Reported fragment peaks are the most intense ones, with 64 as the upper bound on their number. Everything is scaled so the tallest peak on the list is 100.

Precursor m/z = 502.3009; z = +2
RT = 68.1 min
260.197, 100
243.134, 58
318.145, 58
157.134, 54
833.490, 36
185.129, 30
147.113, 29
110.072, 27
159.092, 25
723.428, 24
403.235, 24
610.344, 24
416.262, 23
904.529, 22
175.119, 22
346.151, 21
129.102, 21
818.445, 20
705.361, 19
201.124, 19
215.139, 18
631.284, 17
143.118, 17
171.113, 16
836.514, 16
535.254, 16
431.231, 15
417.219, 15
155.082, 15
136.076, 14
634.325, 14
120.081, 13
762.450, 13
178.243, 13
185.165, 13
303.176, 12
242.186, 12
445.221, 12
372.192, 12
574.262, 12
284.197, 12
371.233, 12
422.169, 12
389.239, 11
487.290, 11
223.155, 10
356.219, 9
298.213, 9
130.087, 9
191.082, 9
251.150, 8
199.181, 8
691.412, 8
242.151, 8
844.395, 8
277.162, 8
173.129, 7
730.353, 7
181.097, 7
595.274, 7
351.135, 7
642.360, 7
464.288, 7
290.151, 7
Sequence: VAAANLFGLK
Chance of being right: 50%
Lower-ranked matches: VAAANIFGLK (50%)
Leucine and isoleucine cannot be told apart here.
Precursor neutral mass: 1002.587 Da
Ions assigned (top candidate):
120.081  imm F
129.102  y1-H2O+
130.087  y1-NH3+
143.118  a2+
147.113  y1+
171.113  b2+
242.151  b3+
242.186  y2-H2O+
260.197  y2+
464.288  y4+
691.412  y6+
762.450  y7+
833.490  y8+
904.529  y9+

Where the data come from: The sample analysed here came from Moorella thermoacetica ATCC 39073. The sample: strain: ATCC 39073. The digesting enzyme was trypsin. Tandem mass spectra were obtained on Orbitrap Fusion Lumos by means of HCD fragmentation.